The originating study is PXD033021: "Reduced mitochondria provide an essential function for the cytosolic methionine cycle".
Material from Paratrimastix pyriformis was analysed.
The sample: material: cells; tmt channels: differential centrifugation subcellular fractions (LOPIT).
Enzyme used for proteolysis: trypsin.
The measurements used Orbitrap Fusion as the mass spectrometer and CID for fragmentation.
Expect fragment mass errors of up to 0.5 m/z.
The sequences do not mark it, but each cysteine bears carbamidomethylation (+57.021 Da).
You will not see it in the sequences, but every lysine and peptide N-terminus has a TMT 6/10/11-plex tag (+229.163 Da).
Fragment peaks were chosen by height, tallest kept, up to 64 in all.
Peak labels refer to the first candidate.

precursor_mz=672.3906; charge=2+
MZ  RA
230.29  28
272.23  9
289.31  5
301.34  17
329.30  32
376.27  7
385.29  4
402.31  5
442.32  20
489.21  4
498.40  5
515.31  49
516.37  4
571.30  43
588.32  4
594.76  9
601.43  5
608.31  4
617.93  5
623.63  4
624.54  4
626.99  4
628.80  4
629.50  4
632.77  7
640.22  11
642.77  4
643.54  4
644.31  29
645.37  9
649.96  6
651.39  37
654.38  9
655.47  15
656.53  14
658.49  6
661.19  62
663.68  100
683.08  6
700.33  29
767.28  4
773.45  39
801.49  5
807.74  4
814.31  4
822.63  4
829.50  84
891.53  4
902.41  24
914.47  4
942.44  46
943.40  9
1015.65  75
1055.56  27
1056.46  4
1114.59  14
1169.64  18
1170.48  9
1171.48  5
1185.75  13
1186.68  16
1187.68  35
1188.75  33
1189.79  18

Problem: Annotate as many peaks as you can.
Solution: 301.34 -> a1, 329.30 -> b1, 385.29 -> y3-NH3, 402.31 -> y3, 442.32 -> b2, 515.31 -> y4, 516.37 -> y4 iso1, 571.30 -> b3, 644.31 -> y5, 645.37 -> y5 iso1, 663.68 -> p-H2O++, 700.33 -> b4, 773.45 -> y6, 801.49 -> a5, 829.50 -> b5, 902.41 -> y7, 942.44 -> b6, 943.40 -> b6 iso1, 1015.65 -> y8, 1055.56 -> b7, 1056.46 -> b7 iso1, 1169.64 -> b8, 1170.48 -> b8 iso1

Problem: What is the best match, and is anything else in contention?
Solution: VLEEELINR
Match confidence: confident

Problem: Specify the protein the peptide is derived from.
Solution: Armadillo-type protein (PAPYR_1914, A0ABQ8URK1), residues 1032 to 1040.